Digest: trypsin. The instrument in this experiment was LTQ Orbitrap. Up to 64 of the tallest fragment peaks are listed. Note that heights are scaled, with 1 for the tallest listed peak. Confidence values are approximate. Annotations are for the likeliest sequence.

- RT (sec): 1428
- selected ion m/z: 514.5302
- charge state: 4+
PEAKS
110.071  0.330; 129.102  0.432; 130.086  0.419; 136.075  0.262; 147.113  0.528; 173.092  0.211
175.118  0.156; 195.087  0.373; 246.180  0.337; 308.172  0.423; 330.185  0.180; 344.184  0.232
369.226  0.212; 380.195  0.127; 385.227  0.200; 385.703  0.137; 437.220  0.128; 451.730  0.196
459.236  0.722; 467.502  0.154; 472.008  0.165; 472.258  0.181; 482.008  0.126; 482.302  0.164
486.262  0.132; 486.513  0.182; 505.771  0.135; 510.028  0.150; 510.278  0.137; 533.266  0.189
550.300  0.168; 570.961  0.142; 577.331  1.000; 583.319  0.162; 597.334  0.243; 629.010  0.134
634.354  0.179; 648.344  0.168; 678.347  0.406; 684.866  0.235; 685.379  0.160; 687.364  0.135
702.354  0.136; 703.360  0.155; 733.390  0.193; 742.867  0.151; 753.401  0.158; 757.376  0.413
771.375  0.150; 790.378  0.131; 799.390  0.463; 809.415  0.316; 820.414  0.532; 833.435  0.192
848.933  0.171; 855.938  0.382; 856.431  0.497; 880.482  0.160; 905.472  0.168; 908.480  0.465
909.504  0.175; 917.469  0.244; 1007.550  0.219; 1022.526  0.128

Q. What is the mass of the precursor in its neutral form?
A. 2054.092 Da, where the mass equals 4 times (m/z − 1.00728).

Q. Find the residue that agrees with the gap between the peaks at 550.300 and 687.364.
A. The distance between the peaks is 137.064, which fits the residue mass of histidine (H), 137.059.

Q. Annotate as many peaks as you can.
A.
| m/z | ion |
|---|---|
| 147.113 | y1 |
| 246.180 | y2 |
| 577.331 | y10++ |
| 385.227 | y10+++ |
| 634.354 | y11++ |
| 684.866 | y12++ |
| 753.401 | y13++ |
| 583.319 | y15+++ |
| 629.010 | y16+++ |
| 472.008 | y16++++ |
| 486.262 | y17++++ |
| 308.172 | b3 |
| 550.300 | b5 |
| 687.364 | b6 |
| 344.184 | b6++ |
| 451.730 | b8++ |
| 799.390 | b14++ |
| 533.266 | b14+++ |
| 855.938 | b15++ |
| 570.961 | b15+++ |
| 905.472 | b16++ |
| 129.102 | y1-H2O |
| 130.086 | y1-NH3 |
| 809.415 | y14-NH3++ |
| 385.703 | b7-H2O++ |
| 790.378 | b14-H2O++ |
| 510.028 | precursor-H2O++++ |
| 510.278 | precursor-NH3++++ |
| 195.087 | int GH |
| 380.195 | int HIE |
| 437.220 | int GHIE |
| 110.071 | immonium H |
| 472.258 | y16++++ isotope |
| 486.513 | y17++++ isotope |

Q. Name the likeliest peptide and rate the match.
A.
1. LGHIEHTNPTDRPELVVK - 99%